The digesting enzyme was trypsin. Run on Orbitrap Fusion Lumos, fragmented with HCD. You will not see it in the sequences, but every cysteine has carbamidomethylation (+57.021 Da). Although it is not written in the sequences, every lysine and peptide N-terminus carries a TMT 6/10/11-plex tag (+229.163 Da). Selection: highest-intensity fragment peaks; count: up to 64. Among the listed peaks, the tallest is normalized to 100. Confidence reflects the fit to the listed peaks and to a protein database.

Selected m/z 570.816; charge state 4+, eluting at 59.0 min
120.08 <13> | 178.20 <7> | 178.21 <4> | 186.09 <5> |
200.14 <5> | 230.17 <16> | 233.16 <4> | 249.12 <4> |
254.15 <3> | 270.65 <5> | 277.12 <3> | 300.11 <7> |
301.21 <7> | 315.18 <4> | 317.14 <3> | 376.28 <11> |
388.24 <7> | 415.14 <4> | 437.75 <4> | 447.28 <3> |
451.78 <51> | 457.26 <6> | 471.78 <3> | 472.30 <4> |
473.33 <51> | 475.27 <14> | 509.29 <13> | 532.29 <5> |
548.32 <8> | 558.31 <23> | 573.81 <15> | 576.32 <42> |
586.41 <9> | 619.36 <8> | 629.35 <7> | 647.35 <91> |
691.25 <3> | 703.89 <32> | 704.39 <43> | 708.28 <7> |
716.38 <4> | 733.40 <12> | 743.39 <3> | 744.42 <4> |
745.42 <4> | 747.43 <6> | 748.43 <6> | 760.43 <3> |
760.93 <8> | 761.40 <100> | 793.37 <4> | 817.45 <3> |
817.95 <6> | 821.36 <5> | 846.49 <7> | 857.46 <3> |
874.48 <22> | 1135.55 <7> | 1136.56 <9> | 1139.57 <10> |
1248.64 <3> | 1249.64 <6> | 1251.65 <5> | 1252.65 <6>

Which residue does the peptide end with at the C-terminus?
Lysine (K).

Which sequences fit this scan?
1. ASSTANLIFEDCRIPK	near certain, 99%

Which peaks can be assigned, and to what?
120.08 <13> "imm. F" | 178.20 <7> "none" | 178.21 <4> "none" | 186.09 <5> "internal AN" |
200.14 <5> "none" | 230.17 <16> "whole tag" | 233.16 <4> "none" | 249.12 <4> "internal FE-CO" |
254.15 <3> "none" | 270.65 <5> "none" | 277.12 <3> "internal FE" | 300.11 <7> "none" |
301.21 <7> "b1" | 315.18 <4> "none" | 317.14 <3> "internal CR" | 376.28 <11> "y1" |
388.24 <7> "b2" | 415.14 <4> "none" | 437.75 <4> "none" | 447.28 <3> "a3" |
451.78 <51> "y5(2+)" | 457.26 <6> "b3-H2O" | 471.78 <3> "none" | 472.30 <4> "none" |
473.33 <51> "y2" | 475.27 <14> "b3" | 509.29 <13> "y6(2+)" | 532.29 <5> "none" |
548.32 <8> "a4" | 558.31 <23> "b4-H2O" | 573.81 <15> "y7(2+)" | 576.32 <42> "b4" |
586.41 <9> "y3" | 619.36 <8> "none" | 629.35 <7> "b5-H2O" | 647.35 <91> "none" |
691.25 <3> "none" | 703.89 <32> "y9(2+)" | 704.39 <43> "y9(2+) iso1" | 708.28 <7> "none" |
716.38 <4> "none" | 733.40 <12> "a6" | 743.39 <3> "b6-H2O" | 744.42 <4> "none" |
745.42 <4> "none" | 747.43 <6> "none" | 748.43 <6> "none" | 760.43 <3> "y10(2+)" |
760.93 <8> "none" | 761.40 <100> "b6" | 793.37 <4> "none" | 817.45 <3> "y11(2+)" |
817.95 <6> "none" | 821.36 <5> "none" | 846.49 <7> "a7" | 857.46 <3> "b7-NH3" |
874.48 <22> "b7" | 1135.55 <7> "none" | 1136.56 <9> "none" | 1139.57 <10> "none" |
1248.64 <3> "none" | 1249.64 <6> "none" | 1251.65 <5> "none" | 1252.65 <6> "none"

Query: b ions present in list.
b1, b2, b3, b4, b6 and b7.

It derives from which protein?
Short-chain specific acyl-CoA dehydrogenase, mitochondrial (Acads, Q07417), residues 235 to 250.

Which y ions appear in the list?
y1, y2, y3, y5, y6, y7, y9, y10 and y11.

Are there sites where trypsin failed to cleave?
1, namely after R13.